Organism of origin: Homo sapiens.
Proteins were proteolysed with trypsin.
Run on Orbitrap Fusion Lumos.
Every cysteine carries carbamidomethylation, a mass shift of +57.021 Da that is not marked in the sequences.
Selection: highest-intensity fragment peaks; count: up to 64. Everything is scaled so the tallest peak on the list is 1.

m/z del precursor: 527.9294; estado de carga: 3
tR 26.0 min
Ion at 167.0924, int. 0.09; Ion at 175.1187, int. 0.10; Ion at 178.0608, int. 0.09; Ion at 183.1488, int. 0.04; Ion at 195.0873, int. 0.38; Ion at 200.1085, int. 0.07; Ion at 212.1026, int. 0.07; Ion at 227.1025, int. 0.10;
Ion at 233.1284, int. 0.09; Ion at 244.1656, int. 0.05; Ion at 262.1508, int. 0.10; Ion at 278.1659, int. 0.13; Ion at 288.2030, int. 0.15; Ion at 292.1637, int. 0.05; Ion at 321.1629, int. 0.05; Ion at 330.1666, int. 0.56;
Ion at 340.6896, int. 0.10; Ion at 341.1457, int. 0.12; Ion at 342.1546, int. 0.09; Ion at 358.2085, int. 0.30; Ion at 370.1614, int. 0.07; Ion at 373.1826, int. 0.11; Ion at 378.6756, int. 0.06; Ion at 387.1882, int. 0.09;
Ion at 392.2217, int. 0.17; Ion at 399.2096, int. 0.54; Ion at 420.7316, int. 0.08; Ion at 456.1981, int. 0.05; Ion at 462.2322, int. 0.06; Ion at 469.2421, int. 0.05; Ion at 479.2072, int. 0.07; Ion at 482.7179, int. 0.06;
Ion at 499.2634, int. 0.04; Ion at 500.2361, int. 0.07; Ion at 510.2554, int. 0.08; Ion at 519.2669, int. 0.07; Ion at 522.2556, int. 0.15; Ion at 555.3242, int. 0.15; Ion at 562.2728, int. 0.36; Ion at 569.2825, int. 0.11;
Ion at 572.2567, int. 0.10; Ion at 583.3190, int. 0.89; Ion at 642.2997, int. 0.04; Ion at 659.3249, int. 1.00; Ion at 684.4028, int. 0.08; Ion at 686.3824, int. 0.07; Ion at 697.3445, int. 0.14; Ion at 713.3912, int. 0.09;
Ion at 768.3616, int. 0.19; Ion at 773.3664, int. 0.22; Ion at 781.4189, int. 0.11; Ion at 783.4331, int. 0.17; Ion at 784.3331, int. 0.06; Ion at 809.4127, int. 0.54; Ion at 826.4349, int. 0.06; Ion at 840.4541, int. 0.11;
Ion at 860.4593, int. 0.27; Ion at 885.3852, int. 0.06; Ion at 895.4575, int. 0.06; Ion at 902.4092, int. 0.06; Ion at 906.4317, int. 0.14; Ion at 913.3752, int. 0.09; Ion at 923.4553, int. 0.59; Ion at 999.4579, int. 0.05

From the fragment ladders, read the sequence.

The 3+ precursor at m/z 527.9294 corresponds to a neutral mass of 1580.766 Da.

With water plus a proton (19.018) as the starting point, the y ladder from the C-terminus reads:
y1 175.1187: +156.1009 = R
y2 262.1508: +87.0321 = S
y3 399.2096: +137.0588 = H
y4 562.2728: +163.0632 = Y
y5 659.3249: +97.0521 = P
y6 773.3664: +114.0415 = N
y7 902.4092: +129.0428 = E
y8 999.4579: +97.0487 = P
Gap between the last y ion and the whole peptide (MH+): 582.32 = a gap of unknown composition

b series from the N-terminal end, starting value H+ (1.007):
b? 373.1826: +372.1753 = tentatively W + W
b? 583.3190: +210.1364 = a gap, perhaps L/I + P
b? 809.4127: +226.0937 = a gap, perhaps E + P
b? 923.4553: +114.0426 = N

Combined: {372.1753}{210.1364}PENPYHSR. These steps give only the mass of each gap.

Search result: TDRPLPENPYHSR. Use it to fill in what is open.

- TDR: calculated 372.176, observed 372.1753
- PL: calculated 210.137, observed 210.1364
Calculated mass 1580.770 Da; observed 1580.766 Da.

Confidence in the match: 0.99
Peak labels: y1 at 175.12; y2 at 262.15; y3 at 399.21; y3 2+ at 200.11; y4 at 562.27; y5 at 659.32; y5 2+ at 330.17; y6 at 773.37; y6 2+ at 387.19; y7 at 902.41; y8 at 999.46; y8 2+ at 500.24; b3 at 373.18; b5 at 583.32; b5 2+ at 292.16; b6 2+ at 340.69; b7 at 809.41; b8 at 923.46; b8 2+ at 462.23; y5-NH3 at 642.30; y5-H2O 2+ at 321.16; y6-NH3 2+ at 378.68; y7-NH3 at 885.39; b8-NH3 at 906.43; a5 at 555.32; a7 at 781.42; a8 at 895.46; precursor-NH3 3+ at 522.26; int. NP at 212.10; int. PE at 227.10; int. PEN at 341.15